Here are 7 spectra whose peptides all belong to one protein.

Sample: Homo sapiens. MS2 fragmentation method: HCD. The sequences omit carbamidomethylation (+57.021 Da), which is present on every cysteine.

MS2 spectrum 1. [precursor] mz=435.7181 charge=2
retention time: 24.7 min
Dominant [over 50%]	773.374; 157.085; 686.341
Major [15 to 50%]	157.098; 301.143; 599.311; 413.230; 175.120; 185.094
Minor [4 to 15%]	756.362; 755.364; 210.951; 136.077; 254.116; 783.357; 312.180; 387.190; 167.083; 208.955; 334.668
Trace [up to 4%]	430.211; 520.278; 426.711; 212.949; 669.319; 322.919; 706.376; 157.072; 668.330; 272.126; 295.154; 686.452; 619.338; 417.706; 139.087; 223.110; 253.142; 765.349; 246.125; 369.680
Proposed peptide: PSSWTHR
Conf.: 99%
Ions assigned: {"a2+": 157.098, "b2-H2O+": 167.083, "y1+": 175.120, "b2+": 185.094, "b3-H2O+": 254.116, "b3+": 272.126, "y2-NH3+": 295.154, "y2+": 312.180, "y5-H2O++": 334.668, "y6++": 387.190, "y3+": 413.230, "prec-H2O++": 426.711, "y4+": 599.311, "y5-H2O+": 668.330, "y5-NH3+": 669.319, "y5+": 686.341, "y6-H2O+": 755.364, "y6+": 773.374}

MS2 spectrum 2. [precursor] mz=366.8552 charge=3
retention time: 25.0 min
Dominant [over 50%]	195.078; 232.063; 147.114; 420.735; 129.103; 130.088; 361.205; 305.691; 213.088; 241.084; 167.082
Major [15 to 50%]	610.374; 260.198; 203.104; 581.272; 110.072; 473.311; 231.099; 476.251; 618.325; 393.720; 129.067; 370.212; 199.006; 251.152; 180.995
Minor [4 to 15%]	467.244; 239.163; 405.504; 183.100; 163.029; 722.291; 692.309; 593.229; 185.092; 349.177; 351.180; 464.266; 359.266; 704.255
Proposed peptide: EETEHNVLK
Conf.: 99%
Ions assigned: {"imm(H)": 110.072, "y1-H2O+": 129.103, "y1-NH3+": 130.088, "y1+": 147.114, "a2+": 231.099, "b2-H2O+": 241.084, "y2+": 260.198, "y5++": 305.691, "internal HNV": 351.180, "y3+": 359.266, "y6-H2O++": 361.205, "y6++": 370.212, "y7++": 420.735, "internal HNVL": 464.266, "y4+": 473.311, "y8-H2O++": 476.251, "y5+": 610.374}

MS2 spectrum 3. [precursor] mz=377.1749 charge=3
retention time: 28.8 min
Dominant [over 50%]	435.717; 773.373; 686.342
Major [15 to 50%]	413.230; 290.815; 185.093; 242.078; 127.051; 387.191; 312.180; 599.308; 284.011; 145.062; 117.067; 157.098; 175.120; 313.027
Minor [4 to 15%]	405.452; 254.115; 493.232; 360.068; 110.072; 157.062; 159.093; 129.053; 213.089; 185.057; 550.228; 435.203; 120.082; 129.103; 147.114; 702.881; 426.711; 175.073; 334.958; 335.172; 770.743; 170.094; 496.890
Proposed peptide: GSDPSSWTHR
Conf.: 99%
Ions assigned: {"imm(H)": 110.072, "a2+": 117.067, "b2-H2O+": 127.051, "b2+": 145.062, "internal SS-H2O": 157.062, "internal PS-CO": 157.098, "imm(W)": 159.093, "internal SS": 175.073, "y1+": 175.120, "internal PS": 185.093, "internal DP": 213.089, "b3-H2O+": 242.078, "y7+++": 290.815, "y2+": 312.180, "y6++": 387.191, "y3+": 413.230, "y7-H2O++": 426.711, "y7++": 435.717, "y8++": 493.232, "y4+": 599.308, "y5+": 686.342, "y6+": 773.373}

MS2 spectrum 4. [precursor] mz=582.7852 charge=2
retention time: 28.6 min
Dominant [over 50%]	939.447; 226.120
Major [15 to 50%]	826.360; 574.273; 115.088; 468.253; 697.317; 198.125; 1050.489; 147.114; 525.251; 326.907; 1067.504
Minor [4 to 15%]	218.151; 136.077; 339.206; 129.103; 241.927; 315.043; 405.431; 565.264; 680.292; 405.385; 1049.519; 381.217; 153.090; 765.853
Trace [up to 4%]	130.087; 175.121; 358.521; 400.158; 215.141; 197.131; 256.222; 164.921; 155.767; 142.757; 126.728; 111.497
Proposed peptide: PQLENDSYAK
Conf.: 99%
Ions assigned: {"y1-H2O+": 129.103, "y1-NH3+": 130.087, "imm(Y)": 136.077, "y1+": 147.114, "a2+": 198.125, "y2+": 218.151, "b2+": 226.120, "b3+": 339.206, "y3+": 381.217, "b4+": 468.253, "y9-H2O++": 525.251, "b5-NH3+": 565.264, "prec-NH3++": 574.273, "b6-NH3+": 680.292, "b6+": 697.317, "y7+": 826.360, "y8+": 939.447, "y9-NH3+": 1050.489, "y9+": 1067.504}

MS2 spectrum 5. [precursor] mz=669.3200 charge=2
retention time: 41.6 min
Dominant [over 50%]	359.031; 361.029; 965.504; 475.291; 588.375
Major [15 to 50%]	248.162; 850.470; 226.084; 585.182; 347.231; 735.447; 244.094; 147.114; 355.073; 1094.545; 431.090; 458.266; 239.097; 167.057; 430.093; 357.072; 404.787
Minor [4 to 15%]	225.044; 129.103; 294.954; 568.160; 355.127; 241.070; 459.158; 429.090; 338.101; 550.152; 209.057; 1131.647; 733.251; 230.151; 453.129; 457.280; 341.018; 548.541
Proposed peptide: ENEDDFIQVTK
Conf.: 99%
Ions assigned: {"y1-H2O+": 129.103, "y1+": 147.114, "b2-H2O+": 226.084, "y2-H2O+": 230.151, "b2+": 244.094, "y2+": 248.162, "y3+": 347.231, "b3-H2O+": 355.127, "y4-H2O+": 457.280, "y4-NH3+": 458.266, "y4+": 475.291, "b5-H2O+": 585.182, "y5+": 588.375, "y6+": 735.447, "y7+": 850.470, "y8+": 965.504, "y9+": 1094.545}

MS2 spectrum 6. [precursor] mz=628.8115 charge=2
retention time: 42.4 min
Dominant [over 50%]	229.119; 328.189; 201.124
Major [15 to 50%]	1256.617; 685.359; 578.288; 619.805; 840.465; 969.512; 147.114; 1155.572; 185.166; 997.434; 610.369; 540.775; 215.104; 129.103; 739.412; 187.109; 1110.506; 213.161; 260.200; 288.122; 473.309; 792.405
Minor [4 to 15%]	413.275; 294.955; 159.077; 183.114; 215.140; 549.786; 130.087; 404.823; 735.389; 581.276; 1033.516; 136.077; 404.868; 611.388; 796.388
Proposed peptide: TGEETEHNVLK
Conf.: 90%
Ions assigned: {"y1-H2O+": 129.103, "y1-NH3+": 130.087, "y1+": 147.114, "b2+": 159.077, "internal VL-CO": 185.166, "internal VL": 213.161, "y2+": 260.200, "b3+": 288.122, "y4+": 473.309, "y9-H2O++": 540.775, "y9++": 549.786, "y10++": 578.288, "y5+": 610.369, "prec-H2O++": 619.805, "y6+": 739.412, "y7+": 840.465, "y8+": 969.512, "b9+": 997.434, "b10+": 1110.506, "y10+": 1155.572, "prec+": 1256.617}

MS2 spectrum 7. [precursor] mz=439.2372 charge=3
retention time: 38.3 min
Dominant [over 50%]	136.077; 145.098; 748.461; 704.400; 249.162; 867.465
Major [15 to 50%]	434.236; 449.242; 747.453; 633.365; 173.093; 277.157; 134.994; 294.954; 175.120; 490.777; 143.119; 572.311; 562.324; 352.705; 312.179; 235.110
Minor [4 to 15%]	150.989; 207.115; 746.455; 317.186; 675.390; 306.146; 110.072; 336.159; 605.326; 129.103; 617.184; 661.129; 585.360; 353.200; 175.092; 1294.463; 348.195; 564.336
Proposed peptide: TAYLYAAIHHR
Conf.: 99%
Ions assigned: {"imm(H)": 110.072, "imm(Y)": 136.077, "a2+": 145.098, "b2+": 173.093, "y1+": 175.120, "internal AY-CO": 207.115, "internal AY": 235.110, "internal YL-CO": 249.162, "internal YL": 277.157, "internal YAA": 306.146, "y2+": 312.179, "y5++": 317.186, "b3+": 336.159, "internal AYL": 348.195, "y6++": 352.705, "y7++": 434.236, "b4+": 449.242, "y8++": 490.777, "y4+": 562.324, "y9++": 572.311, "y5+": 633.365, "y6+": 704.400, "b8+": 867.465}

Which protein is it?
Ran-binding protein 3-like (RANBP3L, Q86VV4).

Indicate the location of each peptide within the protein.
PQLENDSYAK (231-240), TGEETEHNVLK (291-301), EETEHNVLK (293-301), TAYLYAAIHHR (395-405), ENEDDFIQVTK (438-448), GSDPSSWTHR (450-459), PSSWTHR (453-459).

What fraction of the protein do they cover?
53 of 465 residues, which is 11%.